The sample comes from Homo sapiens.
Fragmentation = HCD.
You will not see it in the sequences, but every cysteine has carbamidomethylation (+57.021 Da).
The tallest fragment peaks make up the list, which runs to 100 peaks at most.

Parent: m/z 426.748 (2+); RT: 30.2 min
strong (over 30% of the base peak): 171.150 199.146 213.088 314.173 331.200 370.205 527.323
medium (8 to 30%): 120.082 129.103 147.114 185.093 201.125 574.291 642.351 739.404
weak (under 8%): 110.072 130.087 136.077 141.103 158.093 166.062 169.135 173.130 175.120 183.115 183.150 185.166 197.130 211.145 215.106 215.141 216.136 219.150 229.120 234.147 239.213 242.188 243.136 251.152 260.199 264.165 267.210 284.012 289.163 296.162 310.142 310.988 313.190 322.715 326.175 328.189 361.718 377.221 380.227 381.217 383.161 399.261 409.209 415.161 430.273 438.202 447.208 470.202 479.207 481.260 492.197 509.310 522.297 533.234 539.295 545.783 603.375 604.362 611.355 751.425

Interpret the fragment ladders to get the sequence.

Given a precursor m/z of 426.748 and a charge of 2+, the neutral mass equals 851.481 Da.

y series, reading in from the C-terminus, initial value water plus a proton (19.018):
y1 147.114: +128.096 = K
y2 234.147: +87.033 = S
y3 331.200: +97.053 = P
y4 430.273: +99.073 = V
y5 527.323: +97.050 = P
y6 642.351: +115.028 = D
y7 739.404: +97.053 = P
What is left from the last y ion to MH+: 113.08 = L/I

Stepping through the b ions from the N-terminus, beginning from a proton (1.007):
b2 211.145: +210.138 = tentatively L/I + P, order unknown
b3 326.175: +115.030 = D
b5 522.297: +196.122 = tentatively P + V, order unknown
Taking water and the last b ion from MH+ leaves 312.18 = residues left unassigned

It matches LPDPVPSK, which is 851.475 Da by calculation. The ladders do not distinguish L from I.

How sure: 0.99
Peaks accounted for: {"129.103": "y1-18", "130.087": "y1-17", "147.114": "y1", "169.135": "int PV-28", "183.150": "a2", "185.093": "int PS", "197.130": "int PV", "211.145": "b2", "213.088": "int PD", "216.136": "y2-18", "234.147": "y2", "264.165": "y5^2", "310.142": "int PDP", "313.190": "y3-18", "314.173": "y3-17", "326.175": "b3", "331.200": "y3", "370.205": "y7^2", "381.217": "int PVPS", "409.209": "int PDPV", "430.273": "y4", "509.310": "y5-18", "522.297": "b5", "527.323": "y5", "642.351": "y6", "739.404": "y7"}